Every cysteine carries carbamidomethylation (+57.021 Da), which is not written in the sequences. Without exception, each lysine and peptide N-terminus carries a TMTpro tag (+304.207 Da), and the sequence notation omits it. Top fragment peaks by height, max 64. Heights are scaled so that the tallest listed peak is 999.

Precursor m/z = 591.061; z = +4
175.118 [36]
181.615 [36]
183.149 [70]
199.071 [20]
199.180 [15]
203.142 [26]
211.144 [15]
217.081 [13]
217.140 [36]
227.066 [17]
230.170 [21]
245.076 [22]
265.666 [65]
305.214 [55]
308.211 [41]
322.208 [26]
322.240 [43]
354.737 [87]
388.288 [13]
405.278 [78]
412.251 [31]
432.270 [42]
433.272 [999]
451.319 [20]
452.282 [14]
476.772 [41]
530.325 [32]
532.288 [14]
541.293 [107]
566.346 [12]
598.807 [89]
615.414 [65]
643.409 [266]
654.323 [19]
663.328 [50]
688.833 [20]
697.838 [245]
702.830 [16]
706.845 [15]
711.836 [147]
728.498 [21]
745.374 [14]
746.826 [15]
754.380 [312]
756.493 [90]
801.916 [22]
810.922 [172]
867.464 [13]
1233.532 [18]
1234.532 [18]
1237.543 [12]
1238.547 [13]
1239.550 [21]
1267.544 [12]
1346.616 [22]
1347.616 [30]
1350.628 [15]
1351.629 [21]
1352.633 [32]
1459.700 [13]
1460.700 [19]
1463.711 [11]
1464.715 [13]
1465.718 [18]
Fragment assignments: y1 +R = 175.118 | y2^3 +K = 203.142 | y3^2 +T = 354.737 | y4^2 +D = 412.251 | y5^2 +E = 476.772 | y6^2 +E = 541.293 | y7^2 +D = 598.807 | y8^2 +E = 663.328 | y9^2 +S(ph) = 746.826 | b1 +Q = 433.272 | b2 +P = 530.325 | b3 +L = 643.409 | b4 +L = 756.493 | y6-H2O^2 = 532.288 | y8-H2O^2 = 654.323 | y9-H3PO4^2 = 697.838 | y10-H3PO4^2 = 754.380 | y11-H3PO4^2 = 810.922 | y12-H3PO4^2 = 867.464 | a1 = 405.278 | a3 = 615.414 | a4 = 728.498 | int. PL-CO = 183.149 | int. DT-H2O = 199.071 | int. PL = 211.144 | int. DT = 217.081 | int. ED-H2O = 227.066 | int. ED = 245.076 | cleaved tag = 305.214
First choice: QPLLLS(ph)EDEEDTKR
Confidence: 0.99
Modified residues: phosphorylation on S6
Theoretical neutral mass: 2360.2122 Da
Backbone bonds with an ion: 13 of 13
Observed mass: 2360.215 Da
Order not fixed by the main ion series: none

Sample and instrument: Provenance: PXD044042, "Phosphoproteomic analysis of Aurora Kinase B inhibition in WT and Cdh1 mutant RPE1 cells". Sample: Homo sapiens. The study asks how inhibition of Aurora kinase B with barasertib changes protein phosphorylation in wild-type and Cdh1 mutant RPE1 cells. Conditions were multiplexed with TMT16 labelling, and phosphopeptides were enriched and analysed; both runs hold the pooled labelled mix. Urea lysis, reduction/alkylation, LysC/trypsin digestion, TMT16 labelling, pooling, Fe-NTA phosphopeptide enrichment, StageTip desalting; hrMS2 on Orbitrap Eclipse (flow-through fractionated by basic reverse phase for RTS-SPS-MS3). Recorded for this sample: strain: RPE1; material: cells; tmt mix: wild type and Cdh1 mutant, barasertib and untreated. The protease here was trypsin. The instrument was Orbitrap Eclipse, and the fragmentation method was HCD.